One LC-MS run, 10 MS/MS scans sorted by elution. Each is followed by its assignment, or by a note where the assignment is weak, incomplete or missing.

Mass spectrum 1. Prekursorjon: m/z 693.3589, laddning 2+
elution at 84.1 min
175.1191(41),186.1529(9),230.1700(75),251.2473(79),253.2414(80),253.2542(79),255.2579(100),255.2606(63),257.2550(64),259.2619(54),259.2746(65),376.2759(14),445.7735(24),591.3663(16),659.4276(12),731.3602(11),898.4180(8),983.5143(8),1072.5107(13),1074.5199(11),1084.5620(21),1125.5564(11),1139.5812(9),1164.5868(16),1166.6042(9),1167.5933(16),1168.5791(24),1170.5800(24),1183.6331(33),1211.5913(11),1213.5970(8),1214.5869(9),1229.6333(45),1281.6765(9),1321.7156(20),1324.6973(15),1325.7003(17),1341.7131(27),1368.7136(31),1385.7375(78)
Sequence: [+229.1629]-M[+15.9949]TAMDGASK[+229.1629] (confidence 50%); [+229.1629]-MTAM[+15.9949]DGASK[+229.1629] (confidence 40%)
Taxon: Mytilus galloprovincialis
Precursor neutral mass: 1384.703 Da
Assigned peaks (best match):
  230.1700 tag ion
  376.2759 y1
  591.3663 y4
  731.3602 b5-CH4SO

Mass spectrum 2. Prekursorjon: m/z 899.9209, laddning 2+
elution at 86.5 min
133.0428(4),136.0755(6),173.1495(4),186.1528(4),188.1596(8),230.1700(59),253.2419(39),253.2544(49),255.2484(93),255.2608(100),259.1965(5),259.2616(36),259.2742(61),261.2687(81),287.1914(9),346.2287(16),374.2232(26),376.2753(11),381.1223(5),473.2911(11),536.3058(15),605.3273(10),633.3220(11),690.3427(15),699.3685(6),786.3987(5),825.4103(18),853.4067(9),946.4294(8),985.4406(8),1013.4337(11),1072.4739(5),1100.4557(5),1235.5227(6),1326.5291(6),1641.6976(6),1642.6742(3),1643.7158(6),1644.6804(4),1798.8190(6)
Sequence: [+229.1629]-GSVC[+57.0215]GYC[+57.0215]SYC[+57.0215]K[+229.1629] (confidence 99%)
Modifications: a TMT 6/10/11-plex tag on the N-terminus, carbamidomethylation on C4, carbamidomethylation on C7, carbamidomethylation on C10 and a TMT 6/10/11-plex tag on K11
Error: +1.0 ppm
Taxon: Mytilus galloprovincialis
Precursor neutral mass: 1797.827 Da
Assigned peaks:
  133.0428 immonium C(cam)
  136.0755 immonium Y
  230.1700 tag ion
  259.1965 a1
  287.1914 b1
  346.2287 a2
  374.2232 b2
  376.2753 y1
  381.1223 internal C[+57.0215]GY
  473.2911 b3
  536.3058 y2
  605.3273 a4
  633.3220 b4
  690.3427 b5
  699.3685 y3
  786.3987 y4
  825.4103 a6
  853.4067 b6
  946.4294 y5
  985.4406 a7
  1013.4337 b7
  1798.8190 precursor

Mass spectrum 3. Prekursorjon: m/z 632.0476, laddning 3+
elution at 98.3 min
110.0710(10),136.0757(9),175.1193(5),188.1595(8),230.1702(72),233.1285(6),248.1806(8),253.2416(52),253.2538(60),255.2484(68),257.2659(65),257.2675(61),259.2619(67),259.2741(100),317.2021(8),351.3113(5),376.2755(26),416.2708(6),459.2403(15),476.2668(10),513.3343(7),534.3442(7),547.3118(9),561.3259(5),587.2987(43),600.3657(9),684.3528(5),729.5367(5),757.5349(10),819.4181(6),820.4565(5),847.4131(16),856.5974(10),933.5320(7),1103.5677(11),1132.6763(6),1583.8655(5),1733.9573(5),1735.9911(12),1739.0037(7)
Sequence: [+229.1629]-SVMIK[+229.1629]DEVASK[+229.1629] (confidence 90%)
Modifications: a TMT 6/10/11-plex tag on the N-terminus, a TMT 6/10/11-plex tag on K5 and a TMT 6/10/11-plex tag on K11
Error: -0.2 ppm
Taxon: Mytilus galloprovincialis
Precursor neutral mass: 1893.121 Da
Assigned peaks:
  230.1702 tag ion
  317.2021 b1
  376.2755 y1
  416.2708 b2
  534.3442 y3
  547.3118 b3
  1132.6763 b6

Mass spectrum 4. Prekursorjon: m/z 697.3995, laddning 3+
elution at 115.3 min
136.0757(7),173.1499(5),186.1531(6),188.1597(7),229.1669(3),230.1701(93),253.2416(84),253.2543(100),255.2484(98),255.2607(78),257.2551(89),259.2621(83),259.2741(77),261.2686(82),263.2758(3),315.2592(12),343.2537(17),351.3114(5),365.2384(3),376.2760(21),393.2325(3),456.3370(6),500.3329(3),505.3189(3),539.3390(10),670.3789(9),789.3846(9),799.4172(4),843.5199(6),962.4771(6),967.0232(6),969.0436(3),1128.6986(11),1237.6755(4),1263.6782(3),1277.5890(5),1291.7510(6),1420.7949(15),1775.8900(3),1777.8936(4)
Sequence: [+229.1629]-LLK[+229.1629]GEEYEMYK[+229.1629] (confidence 90%)
Modifications: a TMT 6/10/11-plex tag on the N-terminus, a TMT 6/10/11-plex tag on K3 and a TMT 6/10/11-plex tag on K11
Error: +1.4 ppm
Precursor neutral mass: 2089.177 Da
Assigned peaks:
  136.0757 immonium Y
  230.1701 tag ion
  315.2592 a1
  343.2537 b1
  376.2760 y1
  456.3370 b2
  500.3329 b5^2
  539.3390 y2
  670.3789 y3
  799.4172 y4
  962.4771 y5
  1128.6986 b6
  1277.5890 y8
  1291.7510 b7
  1420.7949 b8

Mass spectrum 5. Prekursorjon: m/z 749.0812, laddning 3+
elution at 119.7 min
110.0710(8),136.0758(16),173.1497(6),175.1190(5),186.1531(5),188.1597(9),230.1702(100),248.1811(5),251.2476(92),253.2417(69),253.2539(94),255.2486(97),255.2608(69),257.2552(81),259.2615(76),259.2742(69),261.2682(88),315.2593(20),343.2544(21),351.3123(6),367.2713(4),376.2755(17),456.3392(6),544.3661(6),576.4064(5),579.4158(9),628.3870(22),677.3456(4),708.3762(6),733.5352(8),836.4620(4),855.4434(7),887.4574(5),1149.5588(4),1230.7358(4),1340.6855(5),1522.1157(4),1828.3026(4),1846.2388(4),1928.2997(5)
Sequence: [+229.1629]-LIGDYNEDTFDK[+229.1629]K[+229.1629] (confidence 90%)
Modifications: a TMT 6/10/11-plex tag on the N-terminus, a TMT 6/10/11-plex tag on K12 and a TMT 6/10/11-plex tag on K13
Error: -1.3 ppm
Taxon: Mytilus galloprovincialis
Precursor neutral mass: 2244.222 Da
Assigned peaks:
  136.0758 immonium Y
  230.1702 tag ion
  315.2593 a1
  343.2544 b1
  367.2713 y2^2
  376.2755 y1
  456.3392 b2
  628.3870 b4
  733.5352 y2
  1149.5588 b8

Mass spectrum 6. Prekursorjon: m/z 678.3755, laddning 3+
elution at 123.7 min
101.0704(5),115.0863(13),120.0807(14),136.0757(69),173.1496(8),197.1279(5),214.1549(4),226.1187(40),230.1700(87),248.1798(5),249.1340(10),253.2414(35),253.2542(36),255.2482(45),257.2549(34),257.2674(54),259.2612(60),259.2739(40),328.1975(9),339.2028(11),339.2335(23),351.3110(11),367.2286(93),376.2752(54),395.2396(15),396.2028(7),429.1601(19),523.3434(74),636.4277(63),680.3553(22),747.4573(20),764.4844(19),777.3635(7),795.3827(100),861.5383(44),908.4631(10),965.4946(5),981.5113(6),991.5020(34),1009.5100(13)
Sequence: [+229.1629]-HPTDDLTYPQLFK[+229.1629] (confidence 99%)
Modifications: a TMT 6/10/11-plex tag on the N-terminus and a TMT 6/10/11-plex tag on K13
Error: +0.6 ppm
Taxon: Mytilus galloprovincialis
Precursor neutral mass: 2032.105 Da
Assigned peaks:
  101.0704 immonium Q
  120.0807 immonium F
  136.0757 immonium Y
  226.1187 internal PQ
  230.1700 tag ion
  339.2028 internal PQL
  339.2335 a1
  367.2286 b1
  376.2752 y1
  429.1601 internal PTDD
  523.3434 y2
  636.4277 y3
  680.3553 b4
  747.4573 y4-NH3
  764.4844 y4
  795.3827 b5
  861.5383 y5
  908.4631 b6
  991.5020 b7-H2O
  1009.5100 b7

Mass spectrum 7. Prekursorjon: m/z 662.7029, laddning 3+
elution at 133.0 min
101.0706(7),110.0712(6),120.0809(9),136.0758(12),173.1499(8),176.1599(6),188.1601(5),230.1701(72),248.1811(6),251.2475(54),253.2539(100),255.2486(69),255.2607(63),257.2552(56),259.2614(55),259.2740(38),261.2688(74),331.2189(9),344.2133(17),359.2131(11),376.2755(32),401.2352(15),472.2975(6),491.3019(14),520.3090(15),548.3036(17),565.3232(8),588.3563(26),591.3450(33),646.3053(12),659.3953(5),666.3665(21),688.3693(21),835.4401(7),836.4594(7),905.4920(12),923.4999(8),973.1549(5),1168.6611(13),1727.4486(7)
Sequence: [+229.1629]-SFTTIGSLQYAPDK[+229.1629] (confidence 99%)
Modifications: a TMT 6/10/11-plex tag on the N-terminus and a TMT 6/10/11-plex tag on K14
Error: -0.3 ppm
Taxon: Mytilus galloprovincialis
Precursor neutral mass: 1985.087 Da
Assigned peaks:
  101.0706 immonium Q
  120.0809 immonium F
  136.0758 immonium Y
  230.1701 tag ion
  376.2755 y1
  491.3019 y2
  565.3232 b3
  588.3563 y3
  659.3953 y4
  666.3665 b4
  835.4401 y13^2
  836.4594 b6
  905.4920 b7-H2O
  923.4999 b7

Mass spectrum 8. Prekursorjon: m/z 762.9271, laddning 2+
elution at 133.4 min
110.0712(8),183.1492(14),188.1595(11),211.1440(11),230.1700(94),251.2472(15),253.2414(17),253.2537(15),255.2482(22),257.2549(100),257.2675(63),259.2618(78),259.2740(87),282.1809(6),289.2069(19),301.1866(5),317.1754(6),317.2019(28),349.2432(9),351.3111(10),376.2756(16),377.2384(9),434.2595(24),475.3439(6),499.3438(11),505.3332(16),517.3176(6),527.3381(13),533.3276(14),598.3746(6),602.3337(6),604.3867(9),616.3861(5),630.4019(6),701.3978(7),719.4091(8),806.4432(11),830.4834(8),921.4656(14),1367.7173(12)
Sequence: [+229.1629]-FGVWSDEVK[+229.1629] (confidence 99%)
Modifications: a TMT 6/10/11-plex tag on the N-terminus and a TMT 6/10/11-plex tag on K9
Error: +0.4 ppm
Precursor neutral mass: 1523.840 Da
Assigned peaks:
  230.1700 tag ion
  349.2432 a1
  376.2756 y1
  377.2384 b1
  434.2595 b2
  475.3439 y2
  505.3332 a3
  533.3276 b3
  604.3867 y3
  701.3978 b4-H2O
  719.4091 b4
  806.4432 b5
  921.4656 b6

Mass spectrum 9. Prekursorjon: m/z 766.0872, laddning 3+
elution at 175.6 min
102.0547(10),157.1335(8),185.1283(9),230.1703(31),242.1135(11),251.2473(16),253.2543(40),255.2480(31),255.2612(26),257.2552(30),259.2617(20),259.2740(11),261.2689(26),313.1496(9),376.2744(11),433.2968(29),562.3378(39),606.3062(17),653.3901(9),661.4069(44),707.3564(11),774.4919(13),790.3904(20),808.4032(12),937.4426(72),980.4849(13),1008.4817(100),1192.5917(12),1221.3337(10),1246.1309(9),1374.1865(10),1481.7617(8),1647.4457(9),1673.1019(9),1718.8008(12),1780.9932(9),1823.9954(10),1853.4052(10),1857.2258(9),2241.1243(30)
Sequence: [+229.1629]-FNDTTEALASATALVEGK[+229.1629] (confidence 99%)
Modifications: a TMT 6/10/11-plex tag on the N-terminus and a TMT 6/10/11-plex tag on K18
Error: +1.5 ppm
Taxon: Mytilus galloprovincialis
Precursor neutral mass: 2295.240 Da
Assigned peaks:
  102.0547 immonium E
  157.1335 internal AL-CO
  185.1283 internal AL
  230.1703 tag ion
  376.2744 y1
  433.2968 y2
  562.3378 y3
  606.3062 b3
  661.4069 y4
  707.3564 b4
  774.4919 y5
  790.3904 b5-H2O
  808.4032 b5
  937.4426 b6
  980.4849 a7
  1008.4817 b7
  1192.5917 b9

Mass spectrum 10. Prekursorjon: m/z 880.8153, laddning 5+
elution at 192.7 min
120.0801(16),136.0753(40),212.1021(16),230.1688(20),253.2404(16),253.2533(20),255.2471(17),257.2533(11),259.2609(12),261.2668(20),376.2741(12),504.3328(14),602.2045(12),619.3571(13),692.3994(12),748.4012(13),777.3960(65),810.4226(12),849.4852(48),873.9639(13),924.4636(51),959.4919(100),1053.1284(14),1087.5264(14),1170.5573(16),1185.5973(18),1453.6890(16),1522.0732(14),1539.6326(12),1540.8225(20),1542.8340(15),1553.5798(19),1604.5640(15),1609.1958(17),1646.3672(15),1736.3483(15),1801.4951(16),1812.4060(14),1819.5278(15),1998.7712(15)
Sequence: [+229.1629]-FSPTDFYTVMEPSVVGDC[+57.0215]ETTYNIETDIPNEDQK[+229.1629] (confidence 60%); other (confidence 40%)
Precursor neutral mass: 4399.040 Da
Assigned peaks:
  120.0801 immonium F
  136.0753 immonium Y
  212.1021 internal PN
  230.1688 tag ion
  376.2741 y1
  504.3328 y2
  619.3571 y3
  748.4012 y4
  777.3960 b5
  924.4636 b6
  959.4919 y6
  1087.5264 b7
  1170.5573 b8-H2O

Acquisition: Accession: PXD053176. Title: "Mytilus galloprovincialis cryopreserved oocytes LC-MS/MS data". Origin (species): Mytilus galloprovincialis. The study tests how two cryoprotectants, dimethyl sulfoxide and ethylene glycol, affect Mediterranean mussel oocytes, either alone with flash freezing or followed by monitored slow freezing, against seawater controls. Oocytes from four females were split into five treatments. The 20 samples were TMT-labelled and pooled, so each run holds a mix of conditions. Recorded for this sample: material: oocytes; multiplexed conditions: seawater control, DMSO 1.5 M, ethylene glycol 1.5 M, each cryoprotectant with flash freezing or monitored slow freezing; fraction: 5. The digestion used trypsin. Data acquired on LTQ Orbitrap Elite.